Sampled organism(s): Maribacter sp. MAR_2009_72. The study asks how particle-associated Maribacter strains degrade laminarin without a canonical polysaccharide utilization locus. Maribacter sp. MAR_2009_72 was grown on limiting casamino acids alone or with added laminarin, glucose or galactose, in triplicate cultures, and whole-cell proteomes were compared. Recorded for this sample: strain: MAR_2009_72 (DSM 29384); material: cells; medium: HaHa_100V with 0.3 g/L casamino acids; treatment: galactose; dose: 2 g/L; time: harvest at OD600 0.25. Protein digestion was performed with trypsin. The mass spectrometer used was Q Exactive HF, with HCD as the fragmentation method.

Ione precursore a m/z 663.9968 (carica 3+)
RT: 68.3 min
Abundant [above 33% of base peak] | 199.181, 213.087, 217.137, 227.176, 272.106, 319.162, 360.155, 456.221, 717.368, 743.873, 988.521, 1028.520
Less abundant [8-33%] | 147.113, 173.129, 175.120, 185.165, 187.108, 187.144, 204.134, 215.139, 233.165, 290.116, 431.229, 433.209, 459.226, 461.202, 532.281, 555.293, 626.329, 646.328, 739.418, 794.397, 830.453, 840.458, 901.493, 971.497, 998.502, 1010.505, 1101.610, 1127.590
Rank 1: ASMITPDFVGMTIAVHN[Deamidated]GK
Chance of being right: 99%
PTMs: deamidation on N17; Chemical formula: C87H140N22O27S2; Monoisotopic mass: 1988.9700 Da; Precursor mass error: -0.7 ppm; Bond coverage: 14 of 18; Observed mass: 1988.969 Da; Residues whose order the peaks leave open: A1-M3, P6-F8
Fragment assignments: 147.11 = y1 +K; 204.13 = y2 +G; 319.16 = y3 +N[Deamidated]; 456.22 = y4 +H; 555.29 = y5 +V; 626.33 = y6 +A; 739.42 = y7 +I; 840.46 = y8 +T; 971.50 = y9 +M; 1028.52 = y10 +G; 1127.59 = y11 +V; 743.87 = y14^2 +PDF; 794.40 = y15^2 +T; 290.12 = b3 +ASM; 187.11 = y2-NH3; 1010.51 = y10-H2O; 272.11 = b3-H2O; 187.14 = IT-CO internal; 213.09 = PD internal; 215.14 = IT internal; 360.16 = PDF internal; 433.21 = SMIT internal; 459.23 = PDFV internal; 461.20 = TPDF internal